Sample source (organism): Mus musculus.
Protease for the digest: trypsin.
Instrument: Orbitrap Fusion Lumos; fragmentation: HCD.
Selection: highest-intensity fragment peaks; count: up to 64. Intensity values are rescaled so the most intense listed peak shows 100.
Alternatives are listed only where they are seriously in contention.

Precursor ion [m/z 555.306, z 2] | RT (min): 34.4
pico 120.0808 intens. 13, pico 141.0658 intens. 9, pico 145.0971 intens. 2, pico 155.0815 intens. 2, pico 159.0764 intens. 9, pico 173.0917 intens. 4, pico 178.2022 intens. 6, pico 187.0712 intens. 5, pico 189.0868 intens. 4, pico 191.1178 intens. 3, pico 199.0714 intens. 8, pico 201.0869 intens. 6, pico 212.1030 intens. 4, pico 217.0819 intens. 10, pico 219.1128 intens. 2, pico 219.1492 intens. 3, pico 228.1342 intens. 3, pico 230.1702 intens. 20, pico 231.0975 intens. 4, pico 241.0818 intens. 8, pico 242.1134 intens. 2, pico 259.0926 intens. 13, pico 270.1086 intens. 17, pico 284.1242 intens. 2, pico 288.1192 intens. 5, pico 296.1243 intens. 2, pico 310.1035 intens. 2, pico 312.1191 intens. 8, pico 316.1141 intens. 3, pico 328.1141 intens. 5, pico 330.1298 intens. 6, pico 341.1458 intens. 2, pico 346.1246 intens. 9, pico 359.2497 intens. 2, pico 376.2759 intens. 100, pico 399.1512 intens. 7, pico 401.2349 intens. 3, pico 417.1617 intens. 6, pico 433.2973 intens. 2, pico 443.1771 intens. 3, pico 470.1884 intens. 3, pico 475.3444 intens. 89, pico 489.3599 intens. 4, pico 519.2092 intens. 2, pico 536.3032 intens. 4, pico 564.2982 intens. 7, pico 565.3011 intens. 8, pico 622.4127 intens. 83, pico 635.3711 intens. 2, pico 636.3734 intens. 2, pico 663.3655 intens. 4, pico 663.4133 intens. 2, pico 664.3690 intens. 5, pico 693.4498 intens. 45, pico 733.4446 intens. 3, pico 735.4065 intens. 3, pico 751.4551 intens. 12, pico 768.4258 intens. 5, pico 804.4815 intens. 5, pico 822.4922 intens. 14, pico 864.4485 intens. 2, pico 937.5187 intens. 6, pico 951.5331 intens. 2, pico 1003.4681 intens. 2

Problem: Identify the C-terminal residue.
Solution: Lysine (K).

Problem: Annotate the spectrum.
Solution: 376.28 (y1); 475.34 (y2); 622.41 (y3); 751.46 (y4); 937.52 (y6); 173.09 (b2); 359.25 (y1-NH3); 733.44 (y4-H2O); 155.08 (b2-H2O); 212.10 (b3-H2O); 341.15 (b4-H2O); 470.19 (b5-H2O); 145.10 (a2); 141.07 (int(TG-H2O)); 159.08 (int(TG)); 187.07 (int(GE)); 231.10 (int(EE-CO)); 241.08 (int(EE-H2O)); 259.09 (int(EE)); 270.11 (int(TGE-H2O)); 288.12 (int(TGE)); 316.11 (int(GEE)); 417.16 (int(TGEE)); 120.08 (immonium F); 230.17 (whole tag)

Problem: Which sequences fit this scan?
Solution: ATGEEFVK[+229.1629] (near certain)

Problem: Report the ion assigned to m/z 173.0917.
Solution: The peak at m/z 173.0917 is the ion b2, which here means the first 2 residues (AT), charge 1+.